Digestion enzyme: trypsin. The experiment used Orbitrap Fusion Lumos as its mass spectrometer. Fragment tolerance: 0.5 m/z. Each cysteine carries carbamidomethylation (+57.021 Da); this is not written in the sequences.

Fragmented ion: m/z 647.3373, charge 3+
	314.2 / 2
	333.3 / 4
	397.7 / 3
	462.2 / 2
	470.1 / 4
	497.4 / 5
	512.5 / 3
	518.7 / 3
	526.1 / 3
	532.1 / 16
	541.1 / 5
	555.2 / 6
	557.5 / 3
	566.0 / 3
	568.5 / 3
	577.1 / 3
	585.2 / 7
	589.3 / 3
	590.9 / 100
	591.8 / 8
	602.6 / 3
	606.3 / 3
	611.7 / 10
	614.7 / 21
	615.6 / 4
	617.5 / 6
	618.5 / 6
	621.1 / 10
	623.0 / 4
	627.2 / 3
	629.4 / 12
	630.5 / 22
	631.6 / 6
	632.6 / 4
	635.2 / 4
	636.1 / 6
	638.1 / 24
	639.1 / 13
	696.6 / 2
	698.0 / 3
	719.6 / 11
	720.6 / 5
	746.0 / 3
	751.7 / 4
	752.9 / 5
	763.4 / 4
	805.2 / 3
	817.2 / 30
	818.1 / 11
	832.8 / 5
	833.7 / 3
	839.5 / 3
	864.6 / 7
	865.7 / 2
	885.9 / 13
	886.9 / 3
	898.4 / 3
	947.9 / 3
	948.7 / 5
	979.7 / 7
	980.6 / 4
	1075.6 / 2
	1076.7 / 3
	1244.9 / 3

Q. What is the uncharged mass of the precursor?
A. 1938.990 Da, obtained as 3 × (m/z − 1.00728).

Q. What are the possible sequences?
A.
1. VAHMEKPEADLTWVSVK, 99%

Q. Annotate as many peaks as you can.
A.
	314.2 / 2 [?]
	333.3 / 4 [y3+]
	397.7 / 3 [?]
	462.2 / 2 [?]
	470.1 / 4 [?]
	497.4 / 5 [b9++]
	512.5 / 3 [?]
	518.7 / 3 [?]
	526.1 / 3 [?]
	532.1 / 16 [?]
	541.1 / 5 [?]
	555.2 / 6 [?]
	557.5 / 3 [?]
	566.0 / 3 [?]
	568.5 / 3 [b5+]
	577.1 / 3 [?]
	585.2 / 7 [?]
	589.3 / 3 [?]
	590.9 / 100 [y15+++]
	591.8 / 8 [?]
	602.6 / 3 [?]
	606.3 / 3 [?]
	611.7 / 10 [b11++]
	614.7 / 21 [y16+++ or y11-NH3++]
	615.6 / 4 [?]
	617.5 / 6 [?]
	618.5 / 6 [y5+]
	621.1 / 10 [?]
	623.0 / 4 [y11++]
	627.2 / 3 [?]
	629.4 / 12 [?]
	630.5 / 22 [?]
	631.6 / 6 [?]
	632.6 / 4 [?]
	635.2 / 4 [?]
	636.1 / 6 [?]
	638.1 / 24 [?]
	639.1 / 13 [?]
	696.6 / 2 [b6+]
	698.0 / 3 [?]
	719.6 / 11 [y6+]
	720.6 / 5 [y6+ isotope]
	746.0 / 3 [?]
	751.7 / 4 [y13++]
	752.9 / 5 [?]
	763.4 / 4 [?]
	805.2 / 3 [?]
	817.2 / 30 [y14++]
	818.1 / 11 [?]
	832.8 / 5 [?]
	833.7 / 3 [?]
	839.5 / 3 [?]
	864.6 / 7 [?]
	865.7 / 2 [?]
	885.9 / 13 [y15++]
	886.9 / 3 [?]
	898.4 / 3 [?]
	947.9 / 3 [?]
	948.7 / 5 [?]
	979.7 / 7 [?]
	980.6 / 4 [?]
	1075.6 / 2 [?]
	1076.7 / 3 [?]
	1244.9 / 3 [y11+]

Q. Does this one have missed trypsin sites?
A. Missed sites: 0.